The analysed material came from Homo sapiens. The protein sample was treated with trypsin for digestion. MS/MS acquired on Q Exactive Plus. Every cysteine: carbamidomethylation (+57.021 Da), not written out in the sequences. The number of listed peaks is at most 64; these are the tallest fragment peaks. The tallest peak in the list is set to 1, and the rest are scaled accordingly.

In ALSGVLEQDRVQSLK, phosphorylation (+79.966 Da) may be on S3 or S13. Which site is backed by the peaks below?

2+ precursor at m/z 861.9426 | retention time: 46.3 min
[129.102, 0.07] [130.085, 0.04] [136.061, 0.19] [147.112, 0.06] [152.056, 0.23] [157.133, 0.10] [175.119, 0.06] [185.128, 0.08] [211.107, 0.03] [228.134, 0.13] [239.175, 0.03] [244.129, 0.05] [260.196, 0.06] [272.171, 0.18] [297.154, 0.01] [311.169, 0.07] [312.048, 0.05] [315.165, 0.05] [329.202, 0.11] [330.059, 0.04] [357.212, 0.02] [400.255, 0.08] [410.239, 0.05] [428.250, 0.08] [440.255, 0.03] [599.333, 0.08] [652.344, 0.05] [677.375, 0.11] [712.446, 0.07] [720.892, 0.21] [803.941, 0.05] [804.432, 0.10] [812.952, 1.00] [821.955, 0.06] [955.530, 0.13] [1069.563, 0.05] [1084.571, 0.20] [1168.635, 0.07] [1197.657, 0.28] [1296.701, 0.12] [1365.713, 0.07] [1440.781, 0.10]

The site turns out to be S13: ALSGVLEQDRVQS(+79.97)LK. For b5 at 428.250, b11 at 1168.635 and b12 at 1296.701, S13 gives a match and placement on S3 gives none.

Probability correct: 0.99
Peaks accounted for:
m/z 147.112: y1
m/z 260.196: y2
m/z 185.128: b2
m/z 428.250: b5
m/z 1069.563: b10
m/z 1168.635: b11
m/z 1296.701: b12
m/z 129.102: y1-H2O
m/z 130.085: y1-NH3
m/z 712.446: y6-H3PO4
m/z 955.530: y8-H3PO4
m/z 1084.571: y9-H3PO4
m/z 1197.657: y10-H3PO4
m/z 599.333: y10-H3PO4^2
m/z 677.375: y12-H3PO4^2
m/z 1440.781: y13-H3PO4
m/z 720.892: y13-H3PO4^2
m/z 311.169: b4-H2O
m/z 410.239: b5-H2O
m/z 1365.713: b13-H3PO4
m/z 157.133: a2
m/z 400.255: a5
m/z 812.952: prec-H3PO4^2
m/z 228.134: internal-VQ
m/z 244.129: internal-SGV
m/z 357.212: internal-LSGV